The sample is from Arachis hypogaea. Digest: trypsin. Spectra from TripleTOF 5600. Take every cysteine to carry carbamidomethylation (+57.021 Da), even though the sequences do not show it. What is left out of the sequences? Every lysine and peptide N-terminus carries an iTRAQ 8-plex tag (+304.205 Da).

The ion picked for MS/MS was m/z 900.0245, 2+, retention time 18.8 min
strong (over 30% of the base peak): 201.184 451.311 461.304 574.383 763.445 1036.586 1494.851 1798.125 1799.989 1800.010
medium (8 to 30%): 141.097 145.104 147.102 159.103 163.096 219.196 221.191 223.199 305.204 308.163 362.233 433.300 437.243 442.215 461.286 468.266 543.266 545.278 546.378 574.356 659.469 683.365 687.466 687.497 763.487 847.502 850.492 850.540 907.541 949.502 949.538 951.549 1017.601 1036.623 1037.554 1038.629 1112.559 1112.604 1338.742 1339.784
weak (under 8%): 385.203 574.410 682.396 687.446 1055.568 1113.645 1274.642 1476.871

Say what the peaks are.
362.23: b1, 433.30: a2, 451.31: y1, 461.30: b2, 546.38: a3, 574.38: b3, 659.47: a4, 687.47: b4, 763.45: y5, 850.54: b5, 907.54: b6, 949.54: y7, 1036.59: b7, 1112.60: y8, 1338.74: y10

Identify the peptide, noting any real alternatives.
{"GVILYGEPGTGK": "99%"}

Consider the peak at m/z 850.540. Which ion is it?
The signal at m/z 850.540 is annotated b5: the first 5 residues (GVILY), charge 1+.

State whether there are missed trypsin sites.
There are none.

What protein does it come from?
AAA+ ATPase domain-containing protein (Ahy_A06g027839, A0A445CPZ1), residues 227 to 238 (shared; other genes: 1).